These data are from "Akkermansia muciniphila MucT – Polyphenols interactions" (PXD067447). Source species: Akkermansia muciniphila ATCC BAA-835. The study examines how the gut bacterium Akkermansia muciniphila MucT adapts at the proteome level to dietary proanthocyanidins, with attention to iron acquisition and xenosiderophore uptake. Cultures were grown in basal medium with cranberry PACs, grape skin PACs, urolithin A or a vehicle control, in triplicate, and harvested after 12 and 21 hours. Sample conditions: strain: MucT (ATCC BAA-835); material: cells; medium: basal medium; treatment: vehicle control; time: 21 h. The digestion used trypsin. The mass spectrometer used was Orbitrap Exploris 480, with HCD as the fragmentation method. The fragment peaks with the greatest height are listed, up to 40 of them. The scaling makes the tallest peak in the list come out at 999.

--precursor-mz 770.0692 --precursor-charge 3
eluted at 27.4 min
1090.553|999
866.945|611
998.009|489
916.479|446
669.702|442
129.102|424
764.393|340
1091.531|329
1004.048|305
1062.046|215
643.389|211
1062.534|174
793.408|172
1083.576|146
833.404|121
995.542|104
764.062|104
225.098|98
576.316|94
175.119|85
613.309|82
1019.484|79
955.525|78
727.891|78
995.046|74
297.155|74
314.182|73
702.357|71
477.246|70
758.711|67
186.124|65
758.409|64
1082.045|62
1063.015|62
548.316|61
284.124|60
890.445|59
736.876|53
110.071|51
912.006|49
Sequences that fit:
  KGQYVFMNTRPVEDQLINR, 0.99
Precursor mass error: +2.8 ppm
Explained intensity: 65%
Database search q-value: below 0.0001
Protein match: DNA mismatch repair protein MutL (mutL, B2ULE2)
Location: 249-267
Organism: Akkermansia muciniphila
Measured neutral mass: 2307.186 Da
Matched peaks: 175.119 [y1] | 186.124 [b2] | 297.155 [b3-NH3] | 314.182 [b3] | 477.246 [b4] | 548.316 [a5] | 576.316 [b5] | 613.309 [b10++] | 643.389 [y5] | 702.357 [b12-H2O++] | 727.891 [y12++] | 758.409 [y6] | 764.062 [prec-H2O+++] | 764.393 [prec-NH3+++] | 793.408 [y13++] | 833.404 [b14++] | 866.945 [y14++] | 916.479 [y15++] | 998.009 [y16++] | 1062.046 [y17++] | 1082.045 [y18-NH3++] | 1083.576 [y9] | 1090.553 [y18++]